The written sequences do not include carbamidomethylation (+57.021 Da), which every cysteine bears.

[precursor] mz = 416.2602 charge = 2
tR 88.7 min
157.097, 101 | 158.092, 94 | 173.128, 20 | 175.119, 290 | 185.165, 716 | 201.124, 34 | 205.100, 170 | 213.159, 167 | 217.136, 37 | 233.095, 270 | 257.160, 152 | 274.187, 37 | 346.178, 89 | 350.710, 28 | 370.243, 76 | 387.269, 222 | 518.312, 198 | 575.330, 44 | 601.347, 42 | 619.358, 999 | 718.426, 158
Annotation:
mz,ion
158.092,y1-NH3
173.128,internal VT-CO
175.119,y1
185.165,a2
201.124,internal VT
205.100,internal TM-CO
213.159,b2
233.095,internal TM
257.160,y2-NH3
274.187,y2
346.178,internal TMI
350.710,y6-H2O^2
370.243,y3-NH3
387.269,y3
518.312,y4
601.347,y5-H2O
619.358,y5
718.426,y6
Proposed sequence: LVTMIVR (99%)
PTMs: none
Monoisotopic mass: 830.5048 Da
Precursor error: +1.3 ppm
Matched intensity: 95%
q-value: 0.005
Observed mass: 830.506 Da
Order not fixed by the main ion series: none

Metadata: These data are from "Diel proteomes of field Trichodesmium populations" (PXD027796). Experimental condition: organism: Trichodesmium; material: colonies of mixed morphology; setting: open ocean surface, subtropical Atlantic; extract: SDS protein extract, tryptic digest. The peptides result from digestion with trypsin. Mass spectrometer: Q Exactive HF.